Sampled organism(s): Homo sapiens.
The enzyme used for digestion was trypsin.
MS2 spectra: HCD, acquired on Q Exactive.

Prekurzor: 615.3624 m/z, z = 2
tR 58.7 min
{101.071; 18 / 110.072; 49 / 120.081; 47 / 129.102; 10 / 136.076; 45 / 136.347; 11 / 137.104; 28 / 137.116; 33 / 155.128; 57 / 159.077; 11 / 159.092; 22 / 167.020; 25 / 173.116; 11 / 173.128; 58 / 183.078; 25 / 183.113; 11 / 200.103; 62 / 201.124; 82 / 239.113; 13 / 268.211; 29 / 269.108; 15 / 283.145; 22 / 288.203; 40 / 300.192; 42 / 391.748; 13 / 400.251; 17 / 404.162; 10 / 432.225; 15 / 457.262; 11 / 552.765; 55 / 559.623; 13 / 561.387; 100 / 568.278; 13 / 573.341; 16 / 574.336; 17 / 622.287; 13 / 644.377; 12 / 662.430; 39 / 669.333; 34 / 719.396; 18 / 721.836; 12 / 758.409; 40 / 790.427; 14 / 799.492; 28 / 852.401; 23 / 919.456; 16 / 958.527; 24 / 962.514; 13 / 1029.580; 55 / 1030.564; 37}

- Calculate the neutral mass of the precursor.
  1228.710 Da; that is (m/z − 1.00728) times 2.

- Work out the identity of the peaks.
  155.128 y1 | 268.211 y2 | 561.387 y5 | 662.430 y6 | 799.492 y7 | 400.251 y7^2 | 201.124 b2 | 300.192 b3 | 669.333 b6 | 432.225 b8^2 | 962.514 b9 | 137.116 y1-H2O | 457.262 y8-NH3^2 | 183.113 b2-H2O | 173.128 a2 | 239.113 internal HT | 269.108 internal MH | 110.072 immonium H

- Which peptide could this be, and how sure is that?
    SLVMHTPPVLK[Label:13C(6)15N(2)] (99%)

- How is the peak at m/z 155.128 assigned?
  The signal at m/z 155.128 is annotated y1: the last residue (K), charge 1+.

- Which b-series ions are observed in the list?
  b2, b3, b6, b8 and b9.